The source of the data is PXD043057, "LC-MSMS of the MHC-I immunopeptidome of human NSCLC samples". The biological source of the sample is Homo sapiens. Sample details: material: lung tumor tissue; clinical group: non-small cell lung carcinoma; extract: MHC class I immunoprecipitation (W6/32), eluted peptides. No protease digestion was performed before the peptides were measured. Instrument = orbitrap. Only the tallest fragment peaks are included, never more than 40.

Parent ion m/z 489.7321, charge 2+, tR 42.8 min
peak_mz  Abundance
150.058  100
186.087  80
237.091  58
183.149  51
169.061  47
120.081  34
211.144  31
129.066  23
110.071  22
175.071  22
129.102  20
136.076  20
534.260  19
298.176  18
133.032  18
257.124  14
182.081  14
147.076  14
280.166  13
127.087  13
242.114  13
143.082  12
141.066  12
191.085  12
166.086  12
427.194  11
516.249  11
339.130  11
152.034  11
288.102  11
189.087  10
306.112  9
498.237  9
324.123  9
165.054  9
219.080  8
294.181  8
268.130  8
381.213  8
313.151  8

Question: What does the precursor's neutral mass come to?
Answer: It comes to 977.450 Da, via (m/z − 1.00728) × 2.

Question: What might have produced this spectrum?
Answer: GQASTPLSSM
Estimated probability: 0.99

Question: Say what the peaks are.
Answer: y1+ 150.058, y2+ 237.091, y3+ 324.123, y5+ 534.260, b2+ 186.087, b3+ 257.124, y2-H2O+ 219.080, y3-H2O+ 306.112, y5-H2O+ 516.249, b2-NH3+ 169.061, b5-H2O+ 427.194, internal SS-CO 147.076, internal SS 175.071, internal PL-CO 183.149, internal ST 189.087, internal PL 211.144, internal PLS-H2O 280.166, internal PLS 298.176

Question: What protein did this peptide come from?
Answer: Endothelial PAS domain-containing protein 1 (EPAS1, Q99814), residues 622 to 631.

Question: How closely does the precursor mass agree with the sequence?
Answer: The error is +0.9 ppm relative to the theoretical m/z of 489.7317.

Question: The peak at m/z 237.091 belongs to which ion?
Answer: mz=237.091; ion=y2+; description=the last 2 residues (SM), charge 1+